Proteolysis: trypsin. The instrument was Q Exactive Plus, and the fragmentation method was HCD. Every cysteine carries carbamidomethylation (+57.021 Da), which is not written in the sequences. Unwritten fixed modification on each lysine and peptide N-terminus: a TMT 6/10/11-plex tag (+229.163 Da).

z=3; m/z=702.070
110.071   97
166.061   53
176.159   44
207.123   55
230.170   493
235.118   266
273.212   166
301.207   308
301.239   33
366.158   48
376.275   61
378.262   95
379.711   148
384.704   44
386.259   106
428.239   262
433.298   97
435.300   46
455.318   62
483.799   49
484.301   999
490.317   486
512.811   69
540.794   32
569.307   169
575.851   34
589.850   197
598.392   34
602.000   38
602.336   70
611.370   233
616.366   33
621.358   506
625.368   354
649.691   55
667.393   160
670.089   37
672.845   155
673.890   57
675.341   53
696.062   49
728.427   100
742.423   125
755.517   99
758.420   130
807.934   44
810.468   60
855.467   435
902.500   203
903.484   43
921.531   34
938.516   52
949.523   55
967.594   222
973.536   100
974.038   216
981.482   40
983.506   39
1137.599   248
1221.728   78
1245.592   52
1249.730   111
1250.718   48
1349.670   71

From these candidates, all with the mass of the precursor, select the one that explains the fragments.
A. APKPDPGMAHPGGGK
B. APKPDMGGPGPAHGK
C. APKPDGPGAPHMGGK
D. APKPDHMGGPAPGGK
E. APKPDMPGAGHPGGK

Selected: C, APKPDGPGAPHMGGK.

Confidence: confident
Assignments: Imm-H at 110.07, internal PH-CO at 207.12, whole tag at 230.17, internal PH at 235.12, a1 at 273.21, b1 at 301.21, internal PHM at 366.16, y1 at 376.28, b3^2+ at 378.26, y5^2+ at 379.71, y6^2+ at 428.24, y2 at 433.30, internal PK at 455.32, b5^2+ at 484.30, y3 at 490.32, b6^2+ at 512.81, y9^2+ at 540.79, y10^2+ at 569.31, b8^2+ at 589.85, y14^3+ at 602.00, y14^3+ M+1 at 602.34, b9-H2O^2+ at 616.37, y4 at 621.36, b9^2+ at 625.37, internal PKPD at 667.39, b10^2+ at 673.89, y12^2+ at 675.34, parent-H2O^3+ at 696.06, b11^2+ at 742.42, b3 at 755.52, y5 at 758.42, y6 at 855.47, y14^2+ at 902.50, b5 at 967.59, y10 at 1137.60, a9 at 1221.73, b9 at 1249.73, y12 at 1349.67